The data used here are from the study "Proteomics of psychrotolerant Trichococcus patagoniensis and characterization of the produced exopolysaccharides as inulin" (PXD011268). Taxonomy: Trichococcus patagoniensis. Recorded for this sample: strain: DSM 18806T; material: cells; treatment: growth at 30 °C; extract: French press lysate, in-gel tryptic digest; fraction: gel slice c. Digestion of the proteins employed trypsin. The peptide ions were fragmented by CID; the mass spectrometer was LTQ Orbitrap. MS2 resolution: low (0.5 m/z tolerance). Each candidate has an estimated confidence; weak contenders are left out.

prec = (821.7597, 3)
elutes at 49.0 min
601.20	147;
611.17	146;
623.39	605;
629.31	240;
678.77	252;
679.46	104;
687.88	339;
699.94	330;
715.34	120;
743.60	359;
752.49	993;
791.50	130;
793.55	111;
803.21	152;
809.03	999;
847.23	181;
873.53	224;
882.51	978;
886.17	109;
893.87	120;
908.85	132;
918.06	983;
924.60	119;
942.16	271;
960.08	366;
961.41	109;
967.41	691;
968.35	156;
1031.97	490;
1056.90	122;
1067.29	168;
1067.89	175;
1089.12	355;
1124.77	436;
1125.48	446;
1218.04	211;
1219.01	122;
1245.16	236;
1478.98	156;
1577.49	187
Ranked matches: {"LTDAEVAFLEEPYVPHLIVGHN": "99%"}
PTMs: none; Elemental formula: C114H171N27O34; Calculated monoisotopic mass: 2462.2482 Da; Share of listed intensity explained: 71%; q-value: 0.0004; Species: Trichococcus patagoniensis; Observed mass: 2462.257 Da; Order not fixed by the main ion series: L1-T2, P12-V14, P15-N22
Identified fragments:
886.17  y8
623.39  y11 2+
687.88  y12 2+
752.49  y13 2+
809.03  y14 2+
882.51  y15 2+
918.06  y16 2+
967.41  y17 2+
1031.97  y18 2+
1067.89  y19 2+
1125.48  y20 2+
699.94  b7
847.23  b8
960.08  b9
1089.12  b10
1577.49  b14
678.77  y12-H2O 2+
908.85  y16-H2O 2+
942.16  b9-H2O